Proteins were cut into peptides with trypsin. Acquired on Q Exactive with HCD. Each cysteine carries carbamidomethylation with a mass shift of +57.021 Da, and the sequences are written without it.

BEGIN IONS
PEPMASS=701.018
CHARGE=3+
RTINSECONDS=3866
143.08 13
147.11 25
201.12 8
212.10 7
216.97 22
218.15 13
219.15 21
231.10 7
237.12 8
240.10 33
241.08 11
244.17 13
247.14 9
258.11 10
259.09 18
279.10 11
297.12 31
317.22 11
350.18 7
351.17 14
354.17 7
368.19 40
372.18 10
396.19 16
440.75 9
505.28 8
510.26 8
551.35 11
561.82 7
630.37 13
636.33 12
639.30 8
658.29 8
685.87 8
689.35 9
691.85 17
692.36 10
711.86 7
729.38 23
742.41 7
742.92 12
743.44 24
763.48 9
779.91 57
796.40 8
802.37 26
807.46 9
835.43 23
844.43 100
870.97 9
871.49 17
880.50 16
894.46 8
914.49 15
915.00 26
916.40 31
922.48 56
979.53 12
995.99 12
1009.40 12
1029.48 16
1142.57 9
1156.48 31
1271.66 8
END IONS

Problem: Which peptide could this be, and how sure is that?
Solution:
#1 EQGVETSVTYYRLEEVAK | 0.99

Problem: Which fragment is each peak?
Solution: 844.43: y14++ | 779.91: y13++ | 922.48: y16++ | 240.10: b2-H2O | 297.12: b3-H2O | 147.11: y1 | 835.43: y14-H2O++ | 729.38: y12++ | 396.19: b4-H2O | 218.15: y2 | 636.33: y10++ | 241.08: b2-NH3 | 317.22: y3 | 258.11: b2 | 1271.66: y10 | 685.87: y11++ | 201.12: y2-NH3 | 231.10: int. ET
Probably co-isolated: EEIINYEFDTK/2 at m/z 700.83, with 259.09: b2 | 372.18: b3 | 510.26: y4 | 639.30: y5 | 916.40: y7 | 1029.48: y8 | 1142.57: y9